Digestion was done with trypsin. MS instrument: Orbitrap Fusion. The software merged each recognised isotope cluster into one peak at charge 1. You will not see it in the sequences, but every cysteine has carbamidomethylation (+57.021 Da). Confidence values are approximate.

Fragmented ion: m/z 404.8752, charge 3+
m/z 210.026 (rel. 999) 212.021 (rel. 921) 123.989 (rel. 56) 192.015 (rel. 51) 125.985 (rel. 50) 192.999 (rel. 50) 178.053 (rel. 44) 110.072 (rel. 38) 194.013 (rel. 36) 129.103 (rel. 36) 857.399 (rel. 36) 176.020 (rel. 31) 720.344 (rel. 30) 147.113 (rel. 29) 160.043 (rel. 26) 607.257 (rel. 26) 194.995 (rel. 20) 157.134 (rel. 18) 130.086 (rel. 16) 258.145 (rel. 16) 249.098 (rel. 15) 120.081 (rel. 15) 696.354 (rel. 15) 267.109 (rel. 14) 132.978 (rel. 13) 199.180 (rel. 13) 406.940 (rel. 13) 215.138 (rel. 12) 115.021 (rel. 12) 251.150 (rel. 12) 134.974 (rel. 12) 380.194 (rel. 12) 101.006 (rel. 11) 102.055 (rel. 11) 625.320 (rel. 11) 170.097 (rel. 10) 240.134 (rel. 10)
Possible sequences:
#1 ILEHLSDEEK (confidence 0.90)
Modified residues: none
Chemical formula: C52H85N13O20
Monoisotopic mass: 1211.6034 Da
Precursor mass error: +0.3 ppm
Share of listed intensity explained: 9%
Cleavages seen: 4 of 9
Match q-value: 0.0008
Residues whose order the peaks leave open: I1-E3, S6-E9
Annotated peaks: 147.113 -> y1, 607.257 -> y5, 720.344 -> y6, 857.399 -> y7, 129.103 -> y1-H2O, 130.086 -> y1-NH3, 258.145 -> y2-H2O, 199.180 -> a2, 102.055 -> imm E, 110.072 -> imm H